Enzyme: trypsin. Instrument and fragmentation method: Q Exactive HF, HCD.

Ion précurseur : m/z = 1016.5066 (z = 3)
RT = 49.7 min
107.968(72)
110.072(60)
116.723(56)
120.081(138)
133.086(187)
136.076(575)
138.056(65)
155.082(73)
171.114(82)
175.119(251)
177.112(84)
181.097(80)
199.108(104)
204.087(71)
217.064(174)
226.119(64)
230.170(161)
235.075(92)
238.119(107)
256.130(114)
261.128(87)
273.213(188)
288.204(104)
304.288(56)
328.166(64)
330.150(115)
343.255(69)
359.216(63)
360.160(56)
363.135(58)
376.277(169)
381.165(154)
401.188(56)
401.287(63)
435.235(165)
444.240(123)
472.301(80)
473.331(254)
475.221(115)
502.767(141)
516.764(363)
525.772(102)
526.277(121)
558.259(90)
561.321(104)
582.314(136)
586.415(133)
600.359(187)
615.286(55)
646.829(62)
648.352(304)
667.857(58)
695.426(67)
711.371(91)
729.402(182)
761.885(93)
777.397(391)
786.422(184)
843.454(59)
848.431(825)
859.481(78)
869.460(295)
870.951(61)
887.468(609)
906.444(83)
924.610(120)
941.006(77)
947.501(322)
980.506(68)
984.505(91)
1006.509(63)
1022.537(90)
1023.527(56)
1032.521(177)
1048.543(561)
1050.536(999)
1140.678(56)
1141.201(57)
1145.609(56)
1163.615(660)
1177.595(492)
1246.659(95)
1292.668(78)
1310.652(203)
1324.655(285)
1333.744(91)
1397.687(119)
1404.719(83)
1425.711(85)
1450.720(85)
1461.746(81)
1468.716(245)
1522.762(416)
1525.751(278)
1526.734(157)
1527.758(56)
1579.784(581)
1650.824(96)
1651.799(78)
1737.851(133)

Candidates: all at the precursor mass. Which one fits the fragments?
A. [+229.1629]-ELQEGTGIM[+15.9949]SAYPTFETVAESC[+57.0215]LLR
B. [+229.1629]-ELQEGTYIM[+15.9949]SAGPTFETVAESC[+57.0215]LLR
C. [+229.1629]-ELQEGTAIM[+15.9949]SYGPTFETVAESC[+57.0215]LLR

Candidate B.

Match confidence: 99%
Assigned peaks: immonium F (120.081) | immonium Y (136.076) | int(GP) (155.082) | int(VA) (171.114) | y1 (175.119) | int(PT-H2O) (181.097) | int(PT) (199.108) | int(M[+15.9949]S-H2O) (217.064) | int(AGP) (226.119) | tag ion (230.170) | int(M[+15.9949]S) (235.075) | int(GPT-H2O) (238.119) | int(GPT) (256.130) | int(IM[+15.9949]) (261.128) | y2 (288.204) | b1 (359.216) | int(M[+15.9949]SAG) (363.135) | y3 (401.287) | b2 (472.301) | int(PTFE) (475.221) | y4 (561.321) | b3 (600.359) | y5 (648.352) | b4 (729.402) | y13²⁺ (761.885) | y6 (777.397) | b5 (786.422) | y7 (848.431) | a6 (859.481) | b6-H2O (869.460) | b6 (887.468) | y8 (947.501) | a7 (1022.537) | b7-H2O (1032.521) | y9 (1048.543) | b7 (1050.536) | b8-H2O (1145.609) | b8 (1163.615) | y10 (1177.595) | b9-CH4SO (1246.659) | b9 (1310.652) | y11 (1324.655) | b10 (1397.687) | b11-CH4SO (1404.719) | y12 (1425.711) | b11-H2O (1450.720) | b12-CH4SO (1461.746) | b11 (1468.716) | y13 (1522.762) | b12 (1525.751) | y14 (1579.784) | y15 (1650.824) | y16 (1737.851)